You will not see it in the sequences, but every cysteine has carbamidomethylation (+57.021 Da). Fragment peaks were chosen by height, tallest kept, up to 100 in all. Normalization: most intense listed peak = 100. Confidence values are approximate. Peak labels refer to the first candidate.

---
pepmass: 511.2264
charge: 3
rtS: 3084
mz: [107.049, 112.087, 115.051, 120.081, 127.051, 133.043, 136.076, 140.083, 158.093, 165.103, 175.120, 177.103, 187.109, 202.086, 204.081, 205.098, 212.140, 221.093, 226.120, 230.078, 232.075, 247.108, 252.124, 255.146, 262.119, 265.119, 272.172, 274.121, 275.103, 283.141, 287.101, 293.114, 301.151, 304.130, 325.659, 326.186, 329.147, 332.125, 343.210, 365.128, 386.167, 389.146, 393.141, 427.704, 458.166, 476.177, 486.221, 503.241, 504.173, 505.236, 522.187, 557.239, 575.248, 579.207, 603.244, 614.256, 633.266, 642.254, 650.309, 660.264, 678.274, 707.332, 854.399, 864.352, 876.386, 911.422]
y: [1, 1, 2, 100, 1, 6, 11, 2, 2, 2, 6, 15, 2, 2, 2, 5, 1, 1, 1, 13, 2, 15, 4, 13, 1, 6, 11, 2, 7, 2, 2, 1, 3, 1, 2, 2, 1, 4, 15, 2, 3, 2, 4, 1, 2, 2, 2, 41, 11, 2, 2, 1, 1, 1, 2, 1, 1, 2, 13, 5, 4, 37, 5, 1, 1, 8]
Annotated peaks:
- 112.087: imm. R-NH3
- 115.051: int. GG
- 120.081: imm. F
- 133.043: imm. C(cam)
- 136.076: imm. Y
- 158.093: y1-NH3
- 175.120: y1
- 177.103: int. GF-CO
- 204.081: int. CA-CO
- 205.098: int. GF
- 221.093: int. YG
- 230.078: int. GGD
- 232.075: int. CA
- 252.124: y4 2+
- 255.146: y2-NH3
- 262.119: int. GFG
- 265.119: a2
- 272.172: y2
- 275.103: b2-H2O
- 293.114: b2
- 325.659: y5 2+
- 326.186: y3-NH3
- 329.147: int. GGDV
- 332.125: b3-H2O
- 343.210: y3
- 365.128: int. GFC
- 389.146: b4-H2O
- 393.141: int. YGGD
- 427.704: y7 2+
- 503.241: y4
- 504.173: b5-H2O
- 522.187: b5
- 603.244: b6-H2O
- 650.309: y5
- 660.264: b7-H2O
- 678.274: b7
- 707.332: y6
- 854.399: y7
- 864.352: b9-H2O
- 911.422: y8
Top candidate: EYGGDVGFGFCAPR - 99%
Chemical formula: C68H94N18O21S; Bond coverage: 10 of 13; Order not fixed by the main ion series: E1-Y2, G3-D5

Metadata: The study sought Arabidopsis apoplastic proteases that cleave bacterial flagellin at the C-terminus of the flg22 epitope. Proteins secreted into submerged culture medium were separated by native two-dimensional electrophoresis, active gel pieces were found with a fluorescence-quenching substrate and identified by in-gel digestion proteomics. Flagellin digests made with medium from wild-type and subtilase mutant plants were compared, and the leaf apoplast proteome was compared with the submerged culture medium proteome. Apoplastic fluid or o-chlorophenol-extracted culture medium proteins (or gel pieces) reduced with TCEP, alkylated, Lys-C/trypsin digested, C18 desalted; flagellin digests extracted without trypsin. Nano-LC C18, Q Exactive DDA, HCD top10. Sample details: organism: Arabidopsis thaliana; strain: Columbia; material: submerged culture medium; genotype: wild type; medium: B5 liquid medium with 1% sucrose; extract: Lys-C/trypsin digest. Peptides were generated by digestion with trypsin. Acquisition details: instrument Q Exactive, fragmentation HCD.